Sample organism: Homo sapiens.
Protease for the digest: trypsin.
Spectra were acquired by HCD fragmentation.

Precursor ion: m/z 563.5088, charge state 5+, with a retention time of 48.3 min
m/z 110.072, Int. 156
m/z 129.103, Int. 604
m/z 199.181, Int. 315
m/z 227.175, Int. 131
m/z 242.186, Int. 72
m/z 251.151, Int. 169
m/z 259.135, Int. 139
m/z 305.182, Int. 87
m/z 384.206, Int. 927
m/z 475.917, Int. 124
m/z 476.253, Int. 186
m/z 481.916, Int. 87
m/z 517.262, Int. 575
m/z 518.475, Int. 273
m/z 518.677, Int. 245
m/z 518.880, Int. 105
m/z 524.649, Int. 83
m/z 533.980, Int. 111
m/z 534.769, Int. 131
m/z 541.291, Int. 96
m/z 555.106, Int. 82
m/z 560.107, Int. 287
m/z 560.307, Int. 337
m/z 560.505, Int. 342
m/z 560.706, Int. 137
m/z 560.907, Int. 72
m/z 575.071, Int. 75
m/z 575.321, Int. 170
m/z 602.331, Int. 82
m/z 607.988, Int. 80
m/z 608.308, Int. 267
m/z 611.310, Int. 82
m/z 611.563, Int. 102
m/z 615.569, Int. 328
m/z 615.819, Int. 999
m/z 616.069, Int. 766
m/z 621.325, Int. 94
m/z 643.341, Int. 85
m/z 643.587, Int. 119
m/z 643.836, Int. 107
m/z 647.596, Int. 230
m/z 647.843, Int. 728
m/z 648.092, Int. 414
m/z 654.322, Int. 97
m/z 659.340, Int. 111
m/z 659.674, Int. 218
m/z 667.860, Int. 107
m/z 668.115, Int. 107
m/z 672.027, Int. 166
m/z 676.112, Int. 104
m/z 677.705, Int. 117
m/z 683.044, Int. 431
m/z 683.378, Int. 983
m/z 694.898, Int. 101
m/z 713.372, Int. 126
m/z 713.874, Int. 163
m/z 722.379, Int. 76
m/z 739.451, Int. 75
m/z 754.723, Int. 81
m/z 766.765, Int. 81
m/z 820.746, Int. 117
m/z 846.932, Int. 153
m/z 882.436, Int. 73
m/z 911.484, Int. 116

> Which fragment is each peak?
305.182 -> y3; 517.262 -> y5; 259.135 -> y5 2+; 654.322 -> y6; 384.206 -> y7 2+; 882.436 -> y8; 534.769 -> y10 2+; 608.308 -> y11 2+; 713.372 -> y13 2+; 475.917 -> y13 3+; 621.325 -> y17 3+; 659.340 -> y18 3+; 227.175 -> b2; 739.451 -> b6; 602.331 -> b10 2+; 694.898 -> b12 2+; 683.044 -> b18 3+; 129.103 -> y1-H2O; 199.181 -> a2; 560.107 -> precursor-NH3 5+; 110.072 -> H immonium; 476.253 -> y13 3+ isotope; 560.307 -> precursor-NH3 5+ isotope; 560.505 -> precursor-NH3 5+ 2nd isotope; 560.706 -> precursor-NH3 5+ 3rd isotope; 659.674 -> y18 3+ isotope; 683.378 -> b18 3+ isotope; 713.874 -> y13 2+ isotope

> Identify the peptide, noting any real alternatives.
LLKPTWVNHNGKPIFSVDIHPDGTK
Est. probability: 0.99
Competing matches: none

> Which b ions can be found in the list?
b2, b6, b10, b12 and b18.